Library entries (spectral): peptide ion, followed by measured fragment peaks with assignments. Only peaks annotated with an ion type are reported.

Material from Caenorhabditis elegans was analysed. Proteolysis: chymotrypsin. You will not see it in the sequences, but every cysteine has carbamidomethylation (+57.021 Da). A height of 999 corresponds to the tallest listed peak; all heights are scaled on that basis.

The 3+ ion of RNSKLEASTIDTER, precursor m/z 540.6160
(175.119,274) = y1
(187.144,128) = int. TI-28
(215.139,100) = int. TI
(229.118,54) = int. ID
(271.152,73) = b2
(287.135,58) = y2-17
(304.162,53) = y2
(358.184,200) = b3
(405.210,712) = y3
(443.742,69) = b8^2+
(469.251,80) = b4-17
(485.261,107) = b9-18^2+
(486.279,512) = b4
(503.210,77) = y4-17
(520.237,820) = y4
(571.368,430) = a5
(581.352,615) = b5-18
(599.363,376) = b5
(633.321,716) = y5
(700.411,215) = a6
(728.406,360) = b6
(734.369,665) = y6
(771.448,263) = a7
(799.441,198) = b7
(803.393,55) = y7-18
(821.402,999) = y7
(858.482,69) = a8
(874.428,57) = y8-18
(886.473,61) = b8
(892.438,703) = y8
(969.514,108) = b9-18
(1003.471,114) = y9-18
(1021.480,310) = y9
(1134.562,55) = y10
Estimated confidence: almost certain

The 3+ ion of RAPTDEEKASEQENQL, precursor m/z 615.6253
(228.146,234) = b2
(242.150,291) = y2-18
(357.177,115) = y3-17
(426.248,210) = b4
(534.261,173) = b10-18^2+
(541.275,683) = b5
(670.317,521) = b6
(771.365,207) = a7
(793.359,159) = b14^2+
(799.361,999) = b7
(927.459,236) = b8
(980.483,349) = b9-18
(998.493,294) = b9
(1067.521,109) = b10-18
(1196.562,226) = b11-18
(1214.563,85) = b11
(1324.619,219) = b12-18
(1342.631,271) = b12
(1471.666,128) = b13
(1567.710,114) = b14-18
Estimated confidence: almost certain

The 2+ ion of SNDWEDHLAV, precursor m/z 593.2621
(110.071,296) = imm H
(118.086,222) = y1
(159.092,558) = imm W
(174.087,170) = a2
(185.056,533) = b2-17
(189.123,198) = y2
(202.082,999) = b2
(300.083,401) = b3-17
(317.109,663) = b3
(364.125,393) = int. EDH-18
(366.177,413) = int. DHL
(382.136,706) = int. EDH
(437.215,213) = int. DHLA
(439.266,235) = y4
(495.220,501) = int. EDHL
(554.294,177) = y5
(568.215,267) = int. WEDH
(665.326,130) = y6-18
(683.337,340) = y6
(867.291,265) = b7-17
(869.418,246) = y7
(884.317,224) = b7
(980.374,171) = b8-17
(984.440,272) = y8
Estimated confidence: almost certain

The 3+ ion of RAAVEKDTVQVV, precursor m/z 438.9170
(118.086,499) = y1
(217.155,283) = y2
(299.183,271) = b3
(370.258,260) = a4
(398.251,690) = b4
(655.389,397) = b6
(752.406,359) = b7-18
(770.417,999) = b7
(853.455,455) = b8-18
(871.464,562) = b8
(952.526,241) = b9-18
Estimated confidence: almost certain